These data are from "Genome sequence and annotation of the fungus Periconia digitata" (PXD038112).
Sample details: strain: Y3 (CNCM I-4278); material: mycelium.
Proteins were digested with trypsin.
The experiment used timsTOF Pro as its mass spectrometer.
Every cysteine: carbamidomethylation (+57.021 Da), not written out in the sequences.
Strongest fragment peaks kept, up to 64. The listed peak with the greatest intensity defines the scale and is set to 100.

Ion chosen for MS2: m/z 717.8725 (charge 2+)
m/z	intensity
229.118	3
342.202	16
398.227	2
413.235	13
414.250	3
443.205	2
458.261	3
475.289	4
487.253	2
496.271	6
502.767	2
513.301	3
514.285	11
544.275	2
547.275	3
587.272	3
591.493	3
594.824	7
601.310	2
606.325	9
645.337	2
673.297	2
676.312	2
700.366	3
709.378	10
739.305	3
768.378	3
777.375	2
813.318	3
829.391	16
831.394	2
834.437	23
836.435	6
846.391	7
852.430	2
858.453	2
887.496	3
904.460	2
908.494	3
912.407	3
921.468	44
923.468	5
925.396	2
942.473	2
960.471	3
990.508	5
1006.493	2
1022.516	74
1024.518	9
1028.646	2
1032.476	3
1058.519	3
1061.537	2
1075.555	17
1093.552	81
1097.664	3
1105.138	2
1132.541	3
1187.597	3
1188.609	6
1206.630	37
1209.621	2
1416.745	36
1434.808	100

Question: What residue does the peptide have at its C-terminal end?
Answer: Lysine [K].

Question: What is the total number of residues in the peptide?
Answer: It has 13 residues.

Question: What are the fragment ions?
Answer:
229.12,b2
342.20,b3
413.24,b4
458.26,y4-NH3
475.29,y4
496.27,b5-H2O
514.29,b5
547.28,y10^2+
594.82,y11-H2O^2+
601.31,b6
606.33,y5
834.44,y7
921.47,y8
960.47,b9
1022.52,y9
1075.56,y10-H2O
1093.55,y10
1187.60,b11
1188.61,y11-H2O
1206.63,y11

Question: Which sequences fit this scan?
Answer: DILATSDLMNITK
Posterior probability: 99%
Runners-up: none

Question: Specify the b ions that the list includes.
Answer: b2, b3, b4, b5, b6, b9 and b11.

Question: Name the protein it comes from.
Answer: chitin synthase (PDIGIT_LOCUS7115, A0A9W4UFR0), residues 1804 to 1816.

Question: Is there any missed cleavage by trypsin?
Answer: No missed sites.

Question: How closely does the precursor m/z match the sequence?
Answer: Since the calculated m/z is 717.8791, the error works out to -9.1 ppm.